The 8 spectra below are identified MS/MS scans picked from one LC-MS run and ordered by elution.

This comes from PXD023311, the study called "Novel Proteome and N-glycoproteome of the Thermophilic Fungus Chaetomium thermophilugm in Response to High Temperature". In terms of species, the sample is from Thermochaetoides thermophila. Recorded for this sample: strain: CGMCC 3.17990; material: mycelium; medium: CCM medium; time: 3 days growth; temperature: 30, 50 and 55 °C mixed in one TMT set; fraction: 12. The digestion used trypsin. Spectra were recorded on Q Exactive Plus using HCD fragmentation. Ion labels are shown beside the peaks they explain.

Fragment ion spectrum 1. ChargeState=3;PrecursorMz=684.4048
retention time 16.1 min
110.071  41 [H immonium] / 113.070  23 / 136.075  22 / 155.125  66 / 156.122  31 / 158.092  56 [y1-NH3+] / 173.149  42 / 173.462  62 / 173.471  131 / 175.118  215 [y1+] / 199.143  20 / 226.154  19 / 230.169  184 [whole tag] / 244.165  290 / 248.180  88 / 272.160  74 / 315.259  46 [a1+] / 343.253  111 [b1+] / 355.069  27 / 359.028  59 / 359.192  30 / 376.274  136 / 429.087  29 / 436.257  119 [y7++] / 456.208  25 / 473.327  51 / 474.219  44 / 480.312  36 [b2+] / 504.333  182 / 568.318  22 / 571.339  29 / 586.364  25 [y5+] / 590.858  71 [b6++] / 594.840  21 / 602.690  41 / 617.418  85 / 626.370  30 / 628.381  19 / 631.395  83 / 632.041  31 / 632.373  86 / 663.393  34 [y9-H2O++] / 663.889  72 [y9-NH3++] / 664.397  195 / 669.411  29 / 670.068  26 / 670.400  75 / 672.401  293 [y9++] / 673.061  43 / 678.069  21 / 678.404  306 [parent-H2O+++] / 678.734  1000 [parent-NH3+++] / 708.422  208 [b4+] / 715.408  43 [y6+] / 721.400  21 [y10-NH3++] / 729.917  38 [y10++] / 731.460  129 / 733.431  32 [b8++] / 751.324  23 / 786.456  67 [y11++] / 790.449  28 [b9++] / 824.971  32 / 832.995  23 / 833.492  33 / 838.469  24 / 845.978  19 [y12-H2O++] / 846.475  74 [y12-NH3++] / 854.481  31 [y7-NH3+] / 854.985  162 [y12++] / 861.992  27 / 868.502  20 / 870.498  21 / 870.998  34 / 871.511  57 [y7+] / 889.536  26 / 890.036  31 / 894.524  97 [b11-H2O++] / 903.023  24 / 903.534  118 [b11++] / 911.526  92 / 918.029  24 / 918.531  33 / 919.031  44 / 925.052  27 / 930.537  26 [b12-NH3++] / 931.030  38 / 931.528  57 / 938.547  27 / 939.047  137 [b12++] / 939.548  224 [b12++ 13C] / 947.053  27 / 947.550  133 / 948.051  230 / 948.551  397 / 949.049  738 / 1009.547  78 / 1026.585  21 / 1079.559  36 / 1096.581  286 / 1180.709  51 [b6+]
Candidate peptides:
1) [+229.1629]-LHLDK[+229.1629]DRENILAR - 0.99
Taxon: Chaetomium thermophilum

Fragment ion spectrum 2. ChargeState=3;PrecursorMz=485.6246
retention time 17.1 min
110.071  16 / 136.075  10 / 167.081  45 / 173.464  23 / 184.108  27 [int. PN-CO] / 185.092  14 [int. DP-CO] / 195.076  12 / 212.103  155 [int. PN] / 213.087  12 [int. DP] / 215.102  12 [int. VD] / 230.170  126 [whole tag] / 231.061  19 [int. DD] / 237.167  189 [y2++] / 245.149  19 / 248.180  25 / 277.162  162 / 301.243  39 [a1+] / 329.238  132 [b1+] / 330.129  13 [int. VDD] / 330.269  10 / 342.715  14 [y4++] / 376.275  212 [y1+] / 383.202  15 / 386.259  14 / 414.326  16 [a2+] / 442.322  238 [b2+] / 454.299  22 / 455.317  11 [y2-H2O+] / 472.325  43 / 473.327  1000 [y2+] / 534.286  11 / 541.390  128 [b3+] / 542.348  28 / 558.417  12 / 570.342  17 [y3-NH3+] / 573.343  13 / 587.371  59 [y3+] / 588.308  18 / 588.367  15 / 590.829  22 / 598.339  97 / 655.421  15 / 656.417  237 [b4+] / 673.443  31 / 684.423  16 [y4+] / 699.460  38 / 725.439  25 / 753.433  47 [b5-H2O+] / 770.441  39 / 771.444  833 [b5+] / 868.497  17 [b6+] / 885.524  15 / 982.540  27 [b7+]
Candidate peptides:
1) [+229.1629]-VIVDDPNPK[+229.1629] - 0.99
Taxon: Chaetomium thermophilum

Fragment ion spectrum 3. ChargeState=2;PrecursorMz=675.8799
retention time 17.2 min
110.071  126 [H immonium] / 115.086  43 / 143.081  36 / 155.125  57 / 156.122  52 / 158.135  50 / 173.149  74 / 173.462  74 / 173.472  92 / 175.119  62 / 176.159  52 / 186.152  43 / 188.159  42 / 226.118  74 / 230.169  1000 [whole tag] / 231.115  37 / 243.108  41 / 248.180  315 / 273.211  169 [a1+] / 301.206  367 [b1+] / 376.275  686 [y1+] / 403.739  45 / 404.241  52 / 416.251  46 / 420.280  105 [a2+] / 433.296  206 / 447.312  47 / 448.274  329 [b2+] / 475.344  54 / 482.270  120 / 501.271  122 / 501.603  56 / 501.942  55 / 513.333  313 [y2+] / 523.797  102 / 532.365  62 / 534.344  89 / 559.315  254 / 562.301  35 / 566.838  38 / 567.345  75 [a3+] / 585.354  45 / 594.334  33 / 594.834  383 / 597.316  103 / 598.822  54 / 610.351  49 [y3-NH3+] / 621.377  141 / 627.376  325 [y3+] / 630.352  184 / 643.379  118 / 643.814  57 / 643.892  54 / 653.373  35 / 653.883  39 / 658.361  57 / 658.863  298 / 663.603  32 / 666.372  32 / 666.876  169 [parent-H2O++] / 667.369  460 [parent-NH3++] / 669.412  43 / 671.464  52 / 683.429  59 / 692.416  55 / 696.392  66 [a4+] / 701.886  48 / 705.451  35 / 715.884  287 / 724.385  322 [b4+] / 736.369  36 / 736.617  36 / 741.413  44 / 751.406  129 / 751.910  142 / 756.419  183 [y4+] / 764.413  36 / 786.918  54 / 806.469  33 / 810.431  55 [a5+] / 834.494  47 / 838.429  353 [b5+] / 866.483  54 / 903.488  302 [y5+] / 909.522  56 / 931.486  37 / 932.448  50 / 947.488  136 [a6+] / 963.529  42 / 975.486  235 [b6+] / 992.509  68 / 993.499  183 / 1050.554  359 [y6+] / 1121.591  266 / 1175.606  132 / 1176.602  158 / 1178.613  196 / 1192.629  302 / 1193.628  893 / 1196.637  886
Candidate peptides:
1) [+229.1629]-AFFENHK[+229.1629] - 0.99
Taxon: Chaetomium thermophilum

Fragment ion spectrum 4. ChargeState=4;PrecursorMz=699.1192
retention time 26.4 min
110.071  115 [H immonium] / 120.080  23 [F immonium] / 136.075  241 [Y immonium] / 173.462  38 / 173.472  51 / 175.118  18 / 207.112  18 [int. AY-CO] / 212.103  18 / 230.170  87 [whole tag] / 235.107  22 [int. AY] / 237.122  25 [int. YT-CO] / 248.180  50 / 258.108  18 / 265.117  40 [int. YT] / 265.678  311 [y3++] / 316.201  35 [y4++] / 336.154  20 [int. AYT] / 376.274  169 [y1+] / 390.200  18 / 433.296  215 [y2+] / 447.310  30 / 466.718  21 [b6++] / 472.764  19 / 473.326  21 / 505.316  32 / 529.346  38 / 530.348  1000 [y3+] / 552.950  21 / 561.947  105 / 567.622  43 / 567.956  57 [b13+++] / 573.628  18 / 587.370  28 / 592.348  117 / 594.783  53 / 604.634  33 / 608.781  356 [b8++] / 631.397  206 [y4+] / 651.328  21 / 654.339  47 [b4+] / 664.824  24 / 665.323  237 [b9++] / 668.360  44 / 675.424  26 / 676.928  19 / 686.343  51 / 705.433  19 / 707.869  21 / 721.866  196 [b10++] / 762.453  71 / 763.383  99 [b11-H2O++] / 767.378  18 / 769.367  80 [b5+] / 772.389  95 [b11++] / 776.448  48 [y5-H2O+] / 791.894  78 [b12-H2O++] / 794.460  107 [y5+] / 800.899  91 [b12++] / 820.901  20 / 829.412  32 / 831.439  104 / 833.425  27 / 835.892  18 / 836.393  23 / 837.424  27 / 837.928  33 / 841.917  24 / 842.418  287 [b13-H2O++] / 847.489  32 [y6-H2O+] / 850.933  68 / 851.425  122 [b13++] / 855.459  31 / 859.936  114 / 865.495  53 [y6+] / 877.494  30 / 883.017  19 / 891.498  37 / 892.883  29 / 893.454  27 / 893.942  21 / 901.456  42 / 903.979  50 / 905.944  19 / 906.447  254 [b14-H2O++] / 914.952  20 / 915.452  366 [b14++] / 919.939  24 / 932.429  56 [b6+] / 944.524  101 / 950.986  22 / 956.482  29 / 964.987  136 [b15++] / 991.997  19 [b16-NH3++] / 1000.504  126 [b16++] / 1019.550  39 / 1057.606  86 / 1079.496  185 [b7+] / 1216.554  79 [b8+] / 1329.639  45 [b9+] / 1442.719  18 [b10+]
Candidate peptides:
1) [+229.1629]-HTADDYFHILTGTQVAYTPGK[+229.1629] - 0.99
Taxon: Chaetomium thermophilum

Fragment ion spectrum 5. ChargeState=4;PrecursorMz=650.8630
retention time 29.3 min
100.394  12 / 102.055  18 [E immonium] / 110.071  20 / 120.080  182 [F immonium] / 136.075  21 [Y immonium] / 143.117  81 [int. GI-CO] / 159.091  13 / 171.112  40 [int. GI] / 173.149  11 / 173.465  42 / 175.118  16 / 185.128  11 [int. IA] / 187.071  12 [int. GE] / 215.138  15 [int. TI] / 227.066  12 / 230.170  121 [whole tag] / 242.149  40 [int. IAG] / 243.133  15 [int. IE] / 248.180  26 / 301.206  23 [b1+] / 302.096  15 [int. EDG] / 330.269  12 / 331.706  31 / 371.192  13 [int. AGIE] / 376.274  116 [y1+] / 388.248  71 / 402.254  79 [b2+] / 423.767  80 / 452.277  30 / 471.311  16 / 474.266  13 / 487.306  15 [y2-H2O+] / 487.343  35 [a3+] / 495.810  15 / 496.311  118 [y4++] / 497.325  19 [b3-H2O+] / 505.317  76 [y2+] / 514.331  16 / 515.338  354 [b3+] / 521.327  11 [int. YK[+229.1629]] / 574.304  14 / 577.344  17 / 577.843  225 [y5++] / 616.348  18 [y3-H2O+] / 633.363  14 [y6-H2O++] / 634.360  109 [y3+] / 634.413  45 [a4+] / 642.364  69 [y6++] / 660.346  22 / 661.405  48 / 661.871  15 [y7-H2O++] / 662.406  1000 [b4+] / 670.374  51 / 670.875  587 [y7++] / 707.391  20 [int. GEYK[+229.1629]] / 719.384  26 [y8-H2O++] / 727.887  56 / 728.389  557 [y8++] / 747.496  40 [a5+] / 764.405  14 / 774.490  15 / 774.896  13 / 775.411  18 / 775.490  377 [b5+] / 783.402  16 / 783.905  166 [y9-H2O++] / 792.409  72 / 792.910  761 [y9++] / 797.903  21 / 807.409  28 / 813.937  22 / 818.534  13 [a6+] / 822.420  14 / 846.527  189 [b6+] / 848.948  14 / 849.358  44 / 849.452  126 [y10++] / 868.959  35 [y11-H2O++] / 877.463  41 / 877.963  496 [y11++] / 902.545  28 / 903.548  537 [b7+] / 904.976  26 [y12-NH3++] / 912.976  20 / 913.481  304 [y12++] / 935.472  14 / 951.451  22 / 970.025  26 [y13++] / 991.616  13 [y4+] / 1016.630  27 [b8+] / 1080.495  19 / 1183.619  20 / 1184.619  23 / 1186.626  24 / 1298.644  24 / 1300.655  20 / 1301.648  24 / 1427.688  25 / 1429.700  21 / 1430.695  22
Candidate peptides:
1) [+229.1629]-ATIFIAGIEDGEYK[+229.1629]EEK[+229.1629] - 0.99
Taxon: Chaetomium thermophilum

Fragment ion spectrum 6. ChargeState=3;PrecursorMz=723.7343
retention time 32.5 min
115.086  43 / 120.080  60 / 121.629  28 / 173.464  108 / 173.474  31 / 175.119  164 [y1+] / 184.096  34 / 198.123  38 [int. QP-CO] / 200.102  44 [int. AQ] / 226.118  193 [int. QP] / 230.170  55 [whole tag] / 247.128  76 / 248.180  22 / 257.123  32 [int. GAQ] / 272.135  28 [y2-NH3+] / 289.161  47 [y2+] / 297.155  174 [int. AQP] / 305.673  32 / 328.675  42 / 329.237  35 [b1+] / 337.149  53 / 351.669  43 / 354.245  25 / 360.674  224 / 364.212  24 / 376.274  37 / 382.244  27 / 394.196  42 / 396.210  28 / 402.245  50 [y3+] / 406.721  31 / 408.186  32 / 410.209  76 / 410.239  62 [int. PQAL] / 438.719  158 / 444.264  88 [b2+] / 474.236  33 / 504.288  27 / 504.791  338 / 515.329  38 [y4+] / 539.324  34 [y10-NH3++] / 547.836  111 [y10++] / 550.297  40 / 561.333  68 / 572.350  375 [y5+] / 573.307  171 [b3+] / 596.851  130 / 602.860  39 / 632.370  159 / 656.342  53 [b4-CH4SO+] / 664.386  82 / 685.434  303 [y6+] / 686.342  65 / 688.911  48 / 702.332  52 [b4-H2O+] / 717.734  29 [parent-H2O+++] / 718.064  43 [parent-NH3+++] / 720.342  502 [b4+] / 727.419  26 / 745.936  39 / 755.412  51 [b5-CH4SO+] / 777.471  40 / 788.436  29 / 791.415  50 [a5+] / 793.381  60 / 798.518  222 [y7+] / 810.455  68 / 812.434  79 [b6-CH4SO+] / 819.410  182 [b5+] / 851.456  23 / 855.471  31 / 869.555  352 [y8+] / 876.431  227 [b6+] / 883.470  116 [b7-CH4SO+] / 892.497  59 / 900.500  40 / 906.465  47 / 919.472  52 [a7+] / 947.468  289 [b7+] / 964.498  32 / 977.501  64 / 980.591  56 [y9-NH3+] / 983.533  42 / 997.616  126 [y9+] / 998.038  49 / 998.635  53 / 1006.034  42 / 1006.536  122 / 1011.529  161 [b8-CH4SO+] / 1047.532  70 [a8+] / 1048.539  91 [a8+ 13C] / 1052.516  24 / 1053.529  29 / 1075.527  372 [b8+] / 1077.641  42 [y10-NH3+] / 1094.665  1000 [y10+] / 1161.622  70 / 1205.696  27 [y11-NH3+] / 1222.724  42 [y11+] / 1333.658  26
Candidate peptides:
1) [+229.1629]-VDEM[+15.9949]VGAQPQALLGLLNR - 0.99
Taxon: Chaetomium thermophilum

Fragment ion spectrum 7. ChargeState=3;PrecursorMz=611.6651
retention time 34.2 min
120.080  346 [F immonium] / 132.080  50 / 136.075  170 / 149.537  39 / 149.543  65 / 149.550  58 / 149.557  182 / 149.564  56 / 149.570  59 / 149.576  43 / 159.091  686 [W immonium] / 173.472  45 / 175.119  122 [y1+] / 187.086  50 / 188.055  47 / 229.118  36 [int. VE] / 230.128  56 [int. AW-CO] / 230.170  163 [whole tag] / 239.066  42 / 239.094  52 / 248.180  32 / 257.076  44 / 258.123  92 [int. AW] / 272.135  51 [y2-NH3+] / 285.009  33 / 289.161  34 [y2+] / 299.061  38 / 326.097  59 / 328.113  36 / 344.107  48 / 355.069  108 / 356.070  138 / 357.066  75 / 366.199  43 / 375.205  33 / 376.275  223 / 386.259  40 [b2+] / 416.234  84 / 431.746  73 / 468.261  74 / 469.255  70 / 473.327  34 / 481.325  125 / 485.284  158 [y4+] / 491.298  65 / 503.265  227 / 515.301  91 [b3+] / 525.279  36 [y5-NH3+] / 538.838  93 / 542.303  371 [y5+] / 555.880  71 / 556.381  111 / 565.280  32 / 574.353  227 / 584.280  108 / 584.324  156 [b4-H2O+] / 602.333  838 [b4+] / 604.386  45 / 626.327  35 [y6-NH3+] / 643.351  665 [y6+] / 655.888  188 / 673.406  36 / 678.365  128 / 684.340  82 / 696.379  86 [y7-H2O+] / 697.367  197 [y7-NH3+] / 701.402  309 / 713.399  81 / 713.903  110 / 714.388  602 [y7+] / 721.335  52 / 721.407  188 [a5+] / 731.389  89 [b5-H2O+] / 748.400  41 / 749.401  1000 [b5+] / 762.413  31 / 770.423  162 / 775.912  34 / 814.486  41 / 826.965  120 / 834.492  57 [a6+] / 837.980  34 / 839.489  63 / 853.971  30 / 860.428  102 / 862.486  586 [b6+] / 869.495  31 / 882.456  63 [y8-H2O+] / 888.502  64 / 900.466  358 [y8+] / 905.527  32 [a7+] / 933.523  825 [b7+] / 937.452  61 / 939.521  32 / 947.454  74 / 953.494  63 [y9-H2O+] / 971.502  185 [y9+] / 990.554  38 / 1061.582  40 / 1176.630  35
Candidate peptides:
1) [+229.1629]-GVESFIAWATGPVNR - 0.99
Taxon: Chaetomium thermophilum

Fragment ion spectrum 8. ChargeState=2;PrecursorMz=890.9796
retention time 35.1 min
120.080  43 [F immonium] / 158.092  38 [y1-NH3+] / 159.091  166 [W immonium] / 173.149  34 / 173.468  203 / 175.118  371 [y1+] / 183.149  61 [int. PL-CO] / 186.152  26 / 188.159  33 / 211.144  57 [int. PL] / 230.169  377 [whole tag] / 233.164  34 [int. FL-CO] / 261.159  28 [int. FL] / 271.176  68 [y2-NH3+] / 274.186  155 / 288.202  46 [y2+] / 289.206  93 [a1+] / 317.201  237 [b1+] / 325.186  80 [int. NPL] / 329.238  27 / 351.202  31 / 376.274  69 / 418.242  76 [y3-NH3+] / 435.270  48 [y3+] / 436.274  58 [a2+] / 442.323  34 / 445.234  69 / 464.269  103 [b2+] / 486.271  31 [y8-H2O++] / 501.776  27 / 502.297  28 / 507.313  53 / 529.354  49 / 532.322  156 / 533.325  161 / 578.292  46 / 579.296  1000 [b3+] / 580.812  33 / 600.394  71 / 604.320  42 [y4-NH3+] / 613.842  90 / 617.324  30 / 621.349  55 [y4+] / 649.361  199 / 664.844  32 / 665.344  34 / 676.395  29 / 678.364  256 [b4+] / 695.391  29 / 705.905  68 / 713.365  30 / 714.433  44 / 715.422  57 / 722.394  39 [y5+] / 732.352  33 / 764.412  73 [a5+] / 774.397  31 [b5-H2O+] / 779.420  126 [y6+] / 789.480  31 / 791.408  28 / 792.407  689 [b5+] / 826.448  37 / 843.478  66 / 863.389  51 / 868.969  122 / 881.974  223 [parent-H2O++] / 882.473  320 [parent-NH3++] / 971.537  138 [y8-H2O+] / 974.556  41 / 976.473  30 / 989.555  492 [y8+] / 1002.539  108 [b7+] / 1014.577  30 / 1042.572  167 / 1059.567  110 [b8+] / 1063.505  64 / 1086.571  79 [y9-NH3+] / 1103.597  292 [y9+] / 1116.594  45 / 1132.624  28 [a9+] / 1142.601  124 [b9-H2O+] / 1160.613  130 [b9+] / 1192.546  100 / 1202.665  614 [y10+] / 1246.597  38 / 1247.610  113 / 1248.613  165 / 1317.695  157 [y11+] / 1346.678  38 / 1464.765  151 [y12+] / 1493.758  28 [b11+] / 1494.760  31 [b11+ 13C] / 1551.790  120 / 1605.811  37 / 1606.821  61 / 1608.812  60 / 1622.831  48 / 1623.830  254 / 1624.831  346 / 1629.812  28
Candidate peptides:
1) [+229.1629]-SFDVNPLGTWFLR - 0.99
Taxon: Chaetomium thermophilum